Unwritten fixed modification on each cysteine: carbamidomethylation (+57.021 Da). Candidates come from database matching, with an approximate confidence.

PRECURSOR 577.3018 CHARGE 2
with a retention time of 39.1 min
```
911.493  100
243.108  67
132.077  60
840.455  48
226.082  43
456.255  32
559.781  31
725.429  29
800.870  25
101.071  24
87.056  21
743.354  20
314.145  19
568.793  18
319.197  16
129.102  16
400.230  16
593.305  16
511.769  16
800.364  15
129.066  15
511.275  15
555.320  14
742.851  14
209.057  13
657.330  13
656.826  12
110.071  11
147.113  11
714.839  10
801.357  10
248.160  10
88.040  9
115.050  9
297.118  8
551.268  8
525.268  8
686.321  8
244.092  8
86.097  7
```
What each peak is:
147.113: y1
248.160: y2
319.197: y3
456.255: y4
555.320: y5
725.429: y7
840.455: y8
911.493: y9
243.108: b2
314.145: b3
129.102: y1-H2O
511.275: y10-H2O 2+
511.769: y10-NH3 2+
226.082: b2-NH3
297.118: b3-NH3
87.056: a1
568.793: precursor-NH3 2+
244.092: internal ADG
86.097: imm. L/I
88.040: imm. D
101.071: imm. Q
110.071: imm. H
Top candidate: NQADGLVHATK - confident, 99%
Modifications: none | Monoisotopic mass: 1152.5887 Da | Mass error: +0.3 ppm | Explained intensity: 64% | Measured neutral mass: 1152.589 Da | Order not shown by the fragments: N1-Q2, G5-L6

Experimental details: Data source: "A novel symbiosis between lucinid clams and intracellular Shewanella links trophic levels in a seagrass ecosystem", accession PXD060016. Experimental condition: organism: Loripes orbiculatus with symbionts (Candidatus Thiodiazotropha taylori, Shewanella sp.); material: gill tissue; setting: intertidal seagrass sediment. Digestion was done with trypsin. Fragmentation: HCD; instrument: Q Exactive HF.